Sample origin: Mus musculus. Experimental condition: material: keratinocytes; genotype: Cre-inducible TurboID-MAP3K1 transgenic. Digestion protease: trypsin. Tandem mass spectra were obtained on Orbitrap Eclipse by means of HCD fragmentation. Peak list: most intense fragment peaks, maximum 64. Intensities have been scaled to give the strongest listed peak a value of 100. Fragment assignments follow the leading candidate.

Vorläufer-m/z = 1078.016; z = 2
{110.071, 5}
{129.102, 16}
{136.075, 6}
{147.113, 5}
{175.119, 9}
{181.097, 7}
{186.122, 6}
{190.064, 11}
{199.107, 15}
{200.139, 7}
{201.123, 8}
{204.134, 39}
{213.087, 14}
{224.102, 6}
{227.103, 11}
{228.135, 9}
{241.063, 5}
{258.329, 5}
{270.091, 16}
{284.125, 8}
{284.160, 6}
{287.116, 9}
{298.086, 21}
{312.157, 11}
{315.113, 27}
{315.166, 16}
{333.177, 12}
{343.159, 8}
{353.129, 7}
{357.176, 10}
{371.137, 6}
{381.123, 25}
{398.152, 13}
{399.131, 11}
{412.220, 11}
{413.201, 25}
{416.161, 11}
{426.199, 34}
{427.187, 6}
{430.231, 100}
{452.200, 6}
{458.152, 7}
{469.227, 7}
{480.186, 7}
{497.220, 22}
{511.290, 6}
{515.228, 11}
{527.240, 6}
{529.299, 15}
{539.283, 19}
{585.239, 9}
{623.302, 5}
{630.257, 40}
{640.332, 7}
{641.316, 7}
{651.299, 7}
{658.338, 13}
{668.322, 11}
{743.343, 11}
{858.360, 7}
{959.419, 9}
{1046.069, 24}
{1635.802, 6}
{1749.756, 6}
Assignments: 129.102 [y1-H2O+]; 147.113 [y1+]; 181.097 [PT-H2O internal]; 186.122 [y2-H2O+]; 190.064 [a1+]; 199.107 [PT internal]; 200.139 [NI-CO internal]; 201.123 [TV internal]; 204.134 [y2+]; 213.087 [PD internal]; 227.103 [PE internal]; 228.135 [NI internal]; 284.125 [PEG internal]; 287.116 [a2+]; 312.157 [PDV internal]; 315.113 [b2+]; 315.166 [y3-H2O+]; 333.177 [y3+]; 357.176 [NIE internal]; 398.152 [b3-H2O+]; 412.220 [y4-H2O+]; 413.201 [y4-NH3+]; 416.161 [b3+]; 426.199 [PDVN internal]; 430.231 [y4+]; 497.220 [b4-H2O+]; 511.290 [y5-H2O+]; 515.228 [b4+]; 529.299 [y5+]; 539.283 [PDVNI internal]; 630.257 [b5+]; 640.332 [y6-H2O+]; 641.316 [y6-NH3+]; 658.338 [y6+]; 668.322 [PDVNIE internal]; 743.343 [b6+]; 858.360 [b7+]; 959.419 [b8+]
What it could be: {"[+57.0215]-C[+57.0215]PTVDIDTPDVNIEVPEGK": 0.75, "none of these": 0.25}